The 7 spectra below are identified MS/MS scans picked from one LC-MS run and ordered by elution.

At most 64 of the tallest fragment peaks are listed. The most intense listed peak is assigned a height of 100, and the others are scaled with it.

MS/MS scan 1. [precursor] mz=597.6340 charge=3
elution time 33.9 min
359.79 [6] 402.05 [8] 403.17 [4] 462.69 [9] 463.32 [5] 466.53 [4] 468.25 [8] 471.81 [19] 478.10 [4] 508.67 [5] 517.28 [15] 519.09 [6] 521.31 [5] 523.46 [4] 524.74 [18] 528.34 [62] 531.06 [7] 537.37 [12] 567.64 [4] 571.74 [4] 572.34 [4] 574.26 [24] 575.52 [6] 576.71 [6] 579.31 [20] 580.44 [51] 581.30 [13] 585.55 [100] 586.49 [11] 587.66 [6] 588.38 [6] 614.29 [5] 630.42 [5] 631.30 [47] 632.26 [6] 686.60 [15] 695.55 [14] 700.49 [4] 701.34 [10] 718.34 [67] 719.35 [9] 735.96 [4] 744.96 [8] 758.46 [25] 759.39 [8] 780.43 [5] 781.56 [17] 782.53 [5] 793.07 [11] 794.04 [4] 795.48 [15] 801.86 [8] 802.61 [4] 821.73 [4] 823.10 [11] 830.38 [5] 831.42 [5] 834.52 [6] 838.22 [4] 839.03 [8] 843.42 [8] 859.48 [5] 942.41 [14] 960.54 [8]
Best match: TSNVEAGVTTLSGGNQQK
Estimated confidence: very strong, 99%
Peak identities: 471.81: b10-H2O++, 517.28: y4+, 528.34: b11-H2O++, 537.37: b11++, 574.26: y5+, 580.44: b12++, 614.29: y6-NH3+, 631.30: y6+, 632.26: y6+ isotope, 695.55: y14++, 701.34: y7-NH3+, 718.34: y7+, 719.35: y7+ isotope, 744.96: y15++, 758.46: b8+, 759.39: b8+ isotope, 793.07: y16-H2O++, 801.86: y16++, 823.10: b17++, 831.42: y8+, 859.48: b9+, 942.41: b10-H2O+, 960.54: b10+

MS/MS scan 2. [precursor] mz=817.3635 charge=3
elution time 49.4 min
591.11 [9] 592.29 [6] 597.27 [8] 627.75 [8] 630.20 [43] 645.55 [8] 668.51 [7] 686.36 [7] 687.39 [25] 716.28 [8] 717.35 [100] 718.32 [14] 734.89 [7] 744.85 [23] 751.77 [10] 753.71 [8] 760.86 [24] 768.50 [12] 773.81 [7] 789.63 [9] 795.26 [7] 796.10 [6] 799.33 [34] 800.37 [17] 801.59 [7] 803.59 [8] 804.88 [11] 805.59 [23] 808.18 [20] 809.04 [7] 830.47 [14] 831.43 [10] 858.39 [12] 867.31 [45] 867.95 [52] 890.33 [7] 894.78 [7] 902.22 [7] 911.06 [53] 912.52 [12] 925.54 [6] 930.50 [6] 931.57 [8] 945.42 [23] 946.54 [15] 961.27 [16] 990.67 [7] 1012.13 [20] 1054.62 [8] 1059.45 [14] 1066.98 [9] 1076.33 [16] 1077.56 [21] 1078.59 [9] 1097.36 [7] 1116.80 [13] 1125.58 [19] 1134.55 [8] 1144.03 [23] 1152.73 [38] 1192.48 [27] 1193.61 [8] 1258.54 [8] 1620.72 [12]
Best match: TVVETADDVM[+15.9949]DPSEDISPEDAAK
Estimated confidence: very strong, 99%
Peak identities: 630.20: y6+ or y12++, 645.55: b12++, 687.39: y13++, 716.28: b7+, 717.35: y7+, 718.32: y7+ isotope, 751.77: y14-H2O++, 760.86: y14++, 830.47: y8+, 858.39: b16-H2O++, 867.31: b16++, 867.95: y16++, 911.06: b17++, 912.52: b9-H2O+, 925.54: y17++, 930.50: b9+, 945.42: y9+, 946.54: y9+ isotope, 961.27: y18++, 1059.45: b10-H2O+, 1066.98: y20-H2O++, 1076.33: y20++, 1077.56: b10+, 1078.59: b10+ isotope, 1125.58: y21++, 1152.73: b22++, 1192.48: b11+, 1193.61: b11+ isotope, 1258.54: y12+, 1620.72: b15+

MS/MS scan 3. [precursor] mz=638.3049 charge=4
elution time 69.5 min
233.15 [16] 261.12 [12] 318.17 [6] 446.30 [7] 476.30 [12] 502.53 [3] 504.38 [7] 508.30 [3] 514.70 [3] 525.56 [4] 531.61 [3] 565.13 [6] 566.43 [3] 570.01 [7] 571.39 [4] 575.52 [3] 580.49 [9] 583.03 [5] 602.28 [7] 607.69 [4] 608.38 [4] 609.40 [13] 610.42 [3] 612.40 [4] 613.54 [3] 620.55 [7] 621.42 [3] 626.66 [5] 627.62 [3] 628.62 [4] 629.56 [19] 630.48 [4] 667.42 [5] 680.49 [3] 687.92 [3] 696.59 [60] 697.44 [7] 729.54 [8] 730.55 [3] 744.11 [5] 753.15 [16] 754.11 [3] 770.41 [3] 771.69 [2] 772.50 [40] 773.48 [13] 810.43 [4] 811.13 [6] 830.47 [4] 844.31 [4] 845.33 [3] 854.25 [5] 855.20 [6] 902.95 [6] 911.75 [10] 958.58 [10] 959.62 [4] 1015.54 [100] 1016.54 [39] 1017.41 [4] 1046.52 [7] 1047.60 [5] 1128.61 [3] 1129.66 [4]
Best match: HLESYVDSDILNDEEEYKVPR
Estimated confidence: strong, 90%
Peak identities: 233.15: b2-H2O+, 580.49: b10++, 696.59: y11++, 729.54: b6+, 730.55: b6+ isotope, 753.15: y12++, 810.43: y13++, 844.31: b7+, 845.33: b7+ isotope, 911.75: y15++, 1046.52: b9+, 1047.60: b9+ isotope

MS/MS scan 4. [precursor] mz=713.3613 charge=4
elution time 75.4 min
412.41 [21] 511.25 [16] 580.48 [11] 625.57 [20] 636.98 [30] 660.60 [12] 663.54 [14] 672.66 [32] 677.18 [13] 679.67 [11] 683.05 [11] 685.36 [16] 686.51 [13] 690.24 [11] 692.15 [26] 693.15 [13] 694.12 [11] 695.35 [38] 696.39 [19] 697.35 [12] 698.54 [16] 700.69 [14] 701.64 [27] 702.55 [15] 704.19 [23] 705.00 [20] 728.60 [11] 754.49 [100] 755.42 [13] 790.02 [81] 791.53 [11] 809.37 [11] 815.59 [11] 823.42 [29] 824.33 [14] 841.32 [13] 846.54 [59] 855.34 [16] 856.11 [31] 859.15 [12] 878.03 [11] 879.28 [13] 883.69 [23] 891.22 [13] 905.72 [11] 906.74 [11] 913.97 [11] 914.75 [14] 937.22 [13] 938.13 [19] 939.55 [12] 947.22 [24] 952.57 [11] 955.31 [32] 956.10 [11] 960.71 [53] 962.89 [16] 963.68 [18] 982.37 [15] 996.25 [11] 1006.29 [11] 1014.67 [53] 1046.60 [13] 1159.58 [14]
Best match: FLDNIQTVDLLAPSHYAEPEYTSVK
Estimated confidence: strong, 90%
Peak identities: 412.41: y7++, 636.98: b11++, 672.66: b12++, 754.49: y13++, 790.02: y14++, 823.42: y7+, 824.33: y7+ isotope, 846.54: y15++, 914.75: b16++, 952.57: y8+, 960.71: y17++, 1014.67: b18++, 1046.60: b9+, 1159.58: b10+

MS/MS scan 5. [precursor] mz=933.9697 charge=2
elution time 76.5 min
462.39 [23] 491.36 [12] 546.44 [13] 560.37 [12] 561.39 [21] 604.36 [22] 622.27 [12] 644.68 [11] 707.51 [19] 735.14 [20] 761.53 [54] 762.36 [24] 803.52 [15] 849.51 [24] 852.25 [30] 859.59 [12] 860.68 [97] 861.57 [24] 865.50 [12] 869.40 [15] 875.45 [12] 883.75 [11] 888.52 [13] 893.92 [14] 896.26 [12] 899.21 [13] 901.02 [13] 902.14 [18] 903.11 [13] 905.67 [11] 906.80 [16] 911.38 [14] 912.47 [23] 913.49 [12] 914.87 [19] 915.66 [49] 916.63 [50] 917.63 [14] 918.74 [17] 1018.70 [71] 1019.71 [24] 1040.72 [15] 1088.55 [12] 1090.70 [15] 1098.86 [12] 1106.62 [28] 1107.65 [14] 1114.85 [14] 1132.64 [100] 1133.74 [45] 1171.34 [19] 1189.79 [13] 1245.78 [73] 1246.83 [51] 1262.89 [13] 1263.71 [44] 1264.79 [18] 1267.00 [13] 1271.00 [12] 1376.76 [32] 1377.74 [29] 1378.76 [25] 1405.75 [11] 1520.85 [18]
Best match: FPDMMLNSAVTVVDVTK
Estimated confidence: very strong, 99%
Peak identities: 462.39: y4+, 491.36: b4+, 561.39: y5+, 604.36: b5-H2O+, 622.27: b5+, 761.53: y7+, 762.36: y7+ isotope, 849.51: b7+, 860.68: y8+, 861.57: y8+ isotope, 1018.70: y10+, 1019.71: y10+ isotope, 1088.55: b10-H2O+, 1106.62: b10+, 1107.65: b10+ isotope, 1132.64: y11+, 1133.74: y11+ isotope, 1245.78: y12+, 1246.83: y12+ isotope, 1376.76: y13+, 1377.74: y13+ isotope, 1405.75: b13+, 1520.85: b14+

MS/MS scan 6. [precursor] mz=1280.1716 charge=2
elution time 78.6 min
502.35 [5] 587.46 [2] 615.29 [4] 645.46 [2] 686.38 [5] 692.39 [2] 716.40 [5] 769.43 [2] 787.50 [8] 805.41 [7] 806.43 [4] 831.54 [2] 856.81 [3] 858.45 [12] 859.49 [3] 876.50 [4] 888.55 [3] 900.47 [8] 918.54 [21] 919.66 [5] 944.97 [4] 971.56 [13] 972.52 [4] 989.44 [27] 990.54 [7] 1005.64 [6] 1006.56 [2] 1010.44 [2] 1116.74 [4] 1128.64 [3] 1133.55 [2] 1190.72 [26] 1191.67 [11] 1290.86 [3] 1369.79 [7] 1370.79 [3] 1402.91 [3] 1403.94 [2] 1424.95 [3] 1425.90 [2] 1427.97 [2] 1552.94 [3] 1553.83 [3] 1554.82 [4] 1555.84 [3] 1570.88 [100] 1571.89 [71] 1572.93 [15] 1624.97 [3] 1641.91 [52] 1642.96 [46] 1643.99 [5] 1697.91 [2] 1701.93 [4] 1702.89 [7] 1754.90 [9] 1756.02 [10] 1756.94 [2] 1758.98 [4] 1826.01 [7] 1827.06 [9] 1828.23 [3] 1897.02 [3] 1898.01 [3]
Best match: SDTPVYAAIAPAIVGQFGPDLTLDK
Estimated confidence: very strong, 99%
Peak identities: 686.38: y6-H2O+, 716.40: b7-H2O+, 787.50: b8-H2O+, 805.41: b8+, 806.43: b8+ isotope, 858.45: y8+, 859.49: y8+ isotope, 900.47: b9-H2O+, 918.54: b9+, 919.66: b9+ isotope, 971.56: b10-H2O+, 989.44: b10+, 990.54: b10+ isotope, 1005.64: y9+, 1006.56: y9+ isotope, 1128.64: y22++, 1133.55: y10+, 1190.72: y11+, 1191.67: y11+ isotope, 1369.79: b14+, 1370.79: b14+ isotope, 1402.91: y13+, 1403.94: y13+ isotope, 1552.94: y15-H2O+, 1554.82: b16+, 1555.84: b16+ isotope, 1570.88: y15+, 1571.89: y15+ isotope, 1624.97: y16-NH3+, 1641.91: y16+, 1642.96: y16+ isotope, 1701.93: b17+, 1754.90: y17+, 1756.02: y17+ isotope, 1758.98: b18+, 1826.01: y18+, 1827.06: y18+ isotope, 1897.02: y19+, 1898.01: y19+ isotope

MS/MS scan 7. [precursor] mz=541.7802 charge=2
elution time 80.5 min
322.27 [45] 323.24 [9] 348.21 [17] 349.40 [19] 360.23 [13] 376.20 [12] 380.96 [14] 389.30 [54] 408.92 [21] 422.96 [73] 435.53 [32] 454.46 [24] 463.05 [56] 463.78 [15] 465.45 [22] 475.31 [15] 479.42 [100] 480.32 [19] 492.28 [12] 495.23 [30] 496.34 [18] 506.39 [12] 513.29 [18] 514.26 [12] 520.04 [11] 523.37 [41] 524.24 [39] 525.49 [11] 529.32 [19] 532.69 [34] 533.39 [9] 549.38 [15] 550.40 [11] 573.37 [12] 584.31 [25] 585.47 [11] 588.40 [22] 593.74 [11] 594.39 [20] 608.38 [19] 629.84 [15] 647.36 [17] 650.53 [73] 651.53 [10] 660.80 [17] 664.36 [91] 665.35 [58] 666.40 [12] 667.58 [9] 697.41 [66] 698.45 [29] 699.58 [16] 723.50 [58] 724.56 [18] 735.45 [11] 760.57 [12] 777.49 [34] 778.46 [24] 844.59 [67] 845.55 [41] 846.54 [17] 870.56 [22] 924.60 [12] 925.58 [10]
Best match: [+42.0106]-GLFDLFGGSK
Estimated confidence: strong, 90%
Peak identities: 348.21: y4+, 360.23: b3+, 475.31: b4+, 495.23: y5+, 532.69: prec-H2O++, 588.40: b5+, 608.38: y6+, 723.50: y7+, 724.56: y7+ isotope, 735.45: b6+, 870.56: y8+

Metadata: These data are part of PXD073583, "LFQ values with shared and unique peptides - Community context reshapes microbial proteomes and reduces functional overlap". Synthetic consortia of gut-derived bacteria were grown as single cultures, pairwise cultures and four-member communities in YCFA medium with wheat straw fiber or fructose as the carbon source. Proteomes of cell pellets and supernatants were profiled to test how community partners, versus carbon source, shape each species' protein abundance and functional overlap. Experimental condition: medium: YCFA medium. Proteins were proteolysed with trypsin. The fragments were produced by CID. Fragment masses are of low resolution, good to about 0.5 m/z.